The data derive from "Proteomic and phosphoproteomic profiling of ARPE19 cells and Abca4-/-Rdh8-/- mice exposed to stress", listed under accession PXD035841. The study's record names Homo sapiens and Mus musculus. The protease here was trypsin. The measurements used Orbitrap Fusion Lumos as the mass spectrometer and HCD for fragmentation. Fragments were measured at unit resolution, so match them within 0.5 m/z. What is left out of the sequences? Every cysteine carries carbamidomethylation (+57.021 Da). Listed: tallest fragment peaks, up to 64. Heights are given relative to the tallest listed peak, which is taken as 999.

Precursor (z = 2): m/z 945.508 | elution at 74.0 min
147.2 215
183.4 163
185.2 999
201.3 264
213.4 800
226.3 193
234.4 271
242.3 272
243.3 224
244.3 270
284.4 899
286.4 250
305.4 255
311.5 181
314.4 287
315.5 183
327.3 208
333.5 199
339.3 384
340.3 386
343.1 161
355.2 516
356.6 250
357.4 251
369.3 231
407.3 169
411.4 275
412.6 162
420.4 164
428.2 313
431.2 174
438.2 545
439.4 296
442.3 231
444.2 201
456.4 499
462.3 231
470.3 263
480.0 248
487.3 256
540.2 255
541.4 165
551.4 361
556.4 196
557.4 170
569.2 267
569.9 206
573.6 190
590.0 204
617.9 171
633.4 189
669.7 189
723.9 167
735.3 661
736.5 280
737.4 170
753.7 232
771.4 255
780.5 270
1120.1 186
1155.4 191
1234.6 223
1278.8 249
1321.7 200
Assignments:
y1	147.2
a2	185.2
b2	213.4
b3	284.4
a4	327.3
y2	333.5
b4	355.2
b5-H2O	438.2
b5	456.4
y3	462.3
b6-H2O	551.4
y9++	617.9
y4	633.4
b8	771.4
y5	780.5
y9	1234.6
y10	1321.7
Sequence: IVAATLSDPELFK[Carbamyl]EWK
Certainty: good, 90%
Mods: carbamylation on K13
Chemical formula: C88H136N20O26
Theoretical neutral mass: 1888.9935 Da
Matched intensity: 38%
Bonds covered: 12 of 15
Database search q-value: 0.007
Observed mass: 1889.001 Da